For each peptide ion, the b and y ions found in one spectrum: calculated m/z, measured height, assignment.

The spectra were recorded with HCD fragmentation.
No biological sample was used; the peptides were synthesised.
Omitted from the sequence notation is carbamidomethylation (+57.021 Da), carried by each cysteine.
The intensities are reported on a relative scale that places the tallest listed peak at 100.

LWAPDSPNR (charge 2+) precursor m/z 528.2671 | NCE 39
175.119: 11 y_1+
289.162: 1 y_2+
300.171: 39 b_2+
343.167: 18 y_6++
371.208: 2 b_3+
378.685: 1 y_7++
386.215: 10 y_3+
473.247: 100 y_4+
588.274: 18 y_5+
685.326: 59 y_6+
756.363: 52 y_7+
942.443: 4 y_8+

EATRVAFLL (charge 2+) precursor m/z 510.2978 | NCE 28
132.102: 38 y_1+
201.087: 2 b_2+
245.186: 25 y_2+
314.674: 3 b_6++
388.208: 6 b_7++
392.254: 2 y_3+
444.751: 2 b_8++
458.236: 3 b_4+
557.304: 3 b_5+
628.341: 20 b_6+
718.461: 1 y_6+
775.410: 100 b_7+
819.509: 7 y_7+
888.494: 55 b_8+
890.546: 1 y_8+

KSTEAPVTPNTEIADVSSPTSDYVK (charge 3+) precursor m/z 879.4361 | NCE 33
147.113: 16 y_1+
216.134: 4 b_2+
246.181: 5 y_2+
405.206: 5 y_7++
409.245: 12 y_3+
446.225: 7 b_4+
517.262: 44 b_5+
524.271: 8 y_4+
563.791: 11 b_11++
599.285: 5 y_11++
611.304: 13 y_5+
614.314: 6 b_6+
628.312: 12 b_12++
684.854: 6 b_13++
712.351: 5 y_6+
713.383: 36 b_7+
809.404: 65 y_7+
814.430: 100 b_8+
896.436: 45 y_8+
983.468: 85 y_9+
1025.526: 7 b_10+
1082.536: 24 y_10+
1126.574: 9 b_11+
1197.563: 32 y_11+
1255.616: 29 b_12+
1268.600: 35 y_12+
1381.685: 9 y_13+
1554.765: 5 b_15+

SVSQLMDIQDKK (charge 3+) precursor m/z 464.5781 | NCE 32
138.108: 2 y_2++
147.113: 21 y_1+
187.108: 79 b_2+
259.650: 1 y_4++
274.140: 4 b_3+
275.208: 65 y_2+
316.192: 6 y_5++
373.706: 3 y_6++
390.235: 30 y_3+
402.198: 3 b_4+
439.226: 13 y_7++
495.768: 25 y_8++
515.282: 5 b_5+
518.293: 36 y_4+
559.797: 6 y_9++
603.313: 53 y_10++
631.377: 50 y_5+
652.848: 2 y_11++
746.404: 82 y_6+
877.445: 100 y_7+
990.529: 98 y_8+

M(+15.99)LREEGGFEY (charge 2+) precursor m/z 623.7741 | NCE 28
182.081: 59 y_1+
261.127: 1 b_2+
311.124: 11 y_2+
366.671: 2 b_6++
395.182: 8 b_7++
417.228: 3 b_3+
458.192: 2 y_3+
468.716: 11 b_8++
515.214: 1 y_4+
533.237: 12 b_9++
546.270: 3 b_4+
572.235: 1 y_5+
675.313: 13 b_5+
732.334: 10 b_6+
789.356: 76 b_7+
936.424: 100 b_8+
986.421: 4 y_8+
1065.467: 60 b_9+
1099.505: 1 y_9+